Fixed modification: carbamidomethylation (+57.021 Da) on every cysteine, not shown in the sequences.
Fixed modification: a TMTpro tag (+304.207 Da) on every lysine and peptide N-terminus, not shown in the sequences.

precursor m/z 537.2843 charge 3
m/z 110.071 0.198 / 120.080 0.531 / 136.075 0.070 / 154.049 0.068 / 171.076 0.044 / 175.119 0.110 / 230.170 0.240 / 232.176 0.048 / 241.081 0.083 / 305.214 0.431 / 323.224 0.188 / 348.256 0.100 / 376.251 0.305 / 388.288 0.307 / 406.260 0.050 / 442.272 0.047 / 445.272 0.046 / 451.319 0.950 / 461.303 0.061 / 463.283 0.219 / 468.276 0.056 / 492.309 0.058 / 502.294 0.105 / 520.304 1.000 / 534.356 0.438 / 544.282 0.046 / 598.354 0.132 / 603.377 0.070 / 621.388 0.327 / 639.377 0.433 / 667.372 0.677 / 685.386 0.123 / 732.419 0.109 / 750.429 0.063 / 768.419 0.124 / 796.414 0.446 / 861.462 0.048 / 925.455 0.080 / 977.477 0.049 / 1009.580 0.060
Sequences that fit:
1. ASGFEESM[Oxidation]K - 99%
Chemical formula: C57[13C]14H114N12[15N]4O23S
Precursor mass error: -0.2 ppm
Share of listed intensity explained: 77%
Taxon: Mus musculus
Measured neutral mass: 1608.831 Da
Stretches of unproven order: none
Ions assigned: 120.080 Imm-F | 305.214 cleaved tag | 348.256 a1 | 376.251 b1 | 445.272 b2-H2O | 451.319 y1 | 463.283 b2 | 492.309 a3 | 502.294 b3-H2O | 520.304 b3 | 534.356 y2-CH4SO | 598.354 y2 | 621.388 y3-CH4SO | 639.377 a4 | 667.372 b4 | 685.386 y3 | 750.429 y4-CH4SO | 768.419 a5 | 796.414 b5 | 925.455 b6

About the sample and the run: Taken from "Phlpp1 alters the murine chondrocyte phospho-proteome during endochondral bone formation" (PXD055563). The sample comes from Mus musculus. Experimental condition: material: chondrocytes; extract: total protein (unenriched); fraction: 11. Enzyme: trypsin. Acquisition was done on Orbitrap Fusion Lumos.